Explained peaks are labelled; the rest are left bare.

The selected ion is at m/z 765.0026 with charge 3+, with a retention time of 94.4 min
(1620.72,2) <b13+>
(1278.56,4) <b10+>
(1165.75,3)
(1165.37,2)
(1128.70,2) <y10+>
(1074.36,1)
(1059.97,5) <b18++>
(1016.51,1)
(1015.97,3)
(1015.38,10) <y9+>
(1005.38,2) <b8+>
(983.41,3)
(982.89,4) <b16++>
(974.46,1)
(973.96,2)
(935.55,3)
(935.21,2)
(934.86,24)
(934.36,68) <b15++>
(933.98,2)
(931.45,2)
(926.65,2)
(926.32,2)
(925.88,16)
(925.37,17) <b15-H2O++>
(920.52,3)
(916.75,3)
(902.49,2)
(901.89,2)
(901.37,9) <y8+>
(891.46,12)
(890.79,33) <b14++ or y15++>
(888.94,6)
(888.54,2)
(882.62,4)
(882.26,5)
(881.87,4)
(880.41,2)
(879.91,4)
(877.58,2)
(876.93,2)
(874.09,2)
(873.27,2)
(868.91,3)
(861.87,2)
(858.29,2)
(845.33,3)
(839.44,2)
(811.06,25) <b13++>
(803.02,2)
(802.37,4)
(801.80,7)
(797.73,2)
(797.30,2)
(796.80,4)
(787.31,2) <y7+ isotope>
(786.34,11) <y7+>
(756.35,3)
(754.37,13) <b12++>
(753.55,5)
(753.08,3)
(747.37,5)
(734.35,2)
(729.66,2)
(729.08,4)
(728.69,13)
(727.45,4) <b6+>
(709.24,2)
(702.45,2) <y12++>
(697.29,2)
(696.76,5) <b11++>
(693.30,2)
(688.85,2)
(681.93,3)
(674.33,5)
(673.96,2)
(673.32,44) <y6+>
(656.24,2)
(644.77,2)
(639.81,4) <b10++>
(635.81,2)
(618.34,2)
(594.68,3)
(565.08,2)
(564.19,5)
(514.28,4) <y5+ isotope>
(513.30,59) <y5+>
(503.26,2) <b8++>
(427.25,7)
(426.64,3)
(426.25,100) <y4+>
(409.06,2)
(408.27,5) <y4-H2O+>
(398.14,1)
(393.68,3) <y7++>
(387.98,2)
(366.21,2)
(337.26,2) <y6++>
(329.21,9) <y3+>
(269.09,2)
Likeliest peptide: M[Oxidation]HIDTLYDC[Carbamidomethyl]LNDLC[Carbamidomethyl]SPPGR [0.99]
Molecular formula: C95H149N27O33S3
Calculated mass: 2291.9973 Da
Intensity explained: 65%
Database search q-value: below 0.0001
Protein match: Tr-type G domain-containing protein (AB1Y20_019518, A0AB34JRC3)
Location: 237-255
Organism: Prymnesium parvum
Measured neutral mass: 2291.986 Da

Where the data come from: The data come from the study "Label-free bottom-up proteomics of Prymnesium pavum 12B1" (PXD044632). The sample analysed here came from Prymnesium parvum. Sample details: strain: 12B1; material: lyophilized cell pellet; extract: tryptic peptides (urea/SDS lysate). Digest: trypsin. Peptides were fragmented with CID and the spectra were recorded on Orbitrap Fusion. Fragments were measured at unit resolution, so match them within 0.5 m/z.